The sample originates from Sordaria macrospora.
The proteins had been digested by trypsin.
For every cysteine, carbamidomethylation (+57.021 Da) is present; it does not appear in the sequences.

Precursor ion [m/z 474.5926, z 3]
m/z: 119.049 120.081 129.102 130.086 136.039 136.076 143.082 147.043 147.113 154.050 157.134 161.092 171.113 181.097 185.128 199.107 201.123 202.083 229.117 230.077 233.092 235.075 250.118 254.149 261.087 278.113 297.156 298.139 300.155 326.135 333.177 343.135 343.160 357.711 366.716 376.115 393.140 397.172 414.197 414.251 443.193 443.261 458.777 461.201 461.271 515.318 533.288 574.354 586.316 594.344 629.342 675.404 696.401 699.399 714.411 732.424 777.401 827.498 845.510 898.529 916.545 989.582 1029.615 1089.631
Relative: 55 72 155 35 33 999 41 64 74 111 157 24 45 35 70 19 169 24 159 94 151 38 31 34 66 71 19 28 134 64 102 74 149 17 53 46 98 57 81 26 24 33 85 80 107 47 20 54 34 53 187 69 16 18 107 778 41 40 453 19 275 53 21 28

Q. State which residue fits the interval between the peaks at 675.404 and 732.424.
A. Difference 57.020, in line with glycine (G) (residue mass 57.021).

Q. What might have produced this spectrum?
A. YNDLAIGTIKGEK
How sure: 0.99

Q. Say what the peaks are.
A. y1 147.113 | y3 333.177 | y4 461.271 | y5 574.354 | y6 675.404 | y7 732.424 | y7++ 366.716 | y8 845.510 | y9 916.545 | y9++ 458.777 | y10++ 515.318 | b2 278.113 | b3 393.140 | y1-H2O 129.102 | y1-NH3 130.086 | y4-H2O 443.261 | y7-H2O 714.411 | y7-H2O++ 357.711 | y8-H2O 827.498 | y8-H2O++ 414.251 | y9-H2O 898.529 | b2-NH3 261.087 | b3-NH3 376.115 | a2 250.118 | int LA-CO 157.134 | int IG 171.113 | int LA 185.128 | int DL-CO 201.123 | int ND-CO 202.083 | int DL 229.117 | int ND 230.077 | int DLA 300.155 | int NDL 343.160 | int NDLA 414.197 | imm(Y) 136.076

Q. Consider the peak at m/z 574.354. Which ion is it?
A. m/z 574.354 is due to y5, that is, the last 5 residues (IKGEK), charge 1+.

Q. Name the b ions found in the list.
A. b2 and b3.

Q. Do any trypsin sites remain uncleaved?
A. 1 missed, following K10.

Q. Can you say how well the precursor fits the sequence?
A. Computed m/z 474.5927, giving -0.2 ppm error.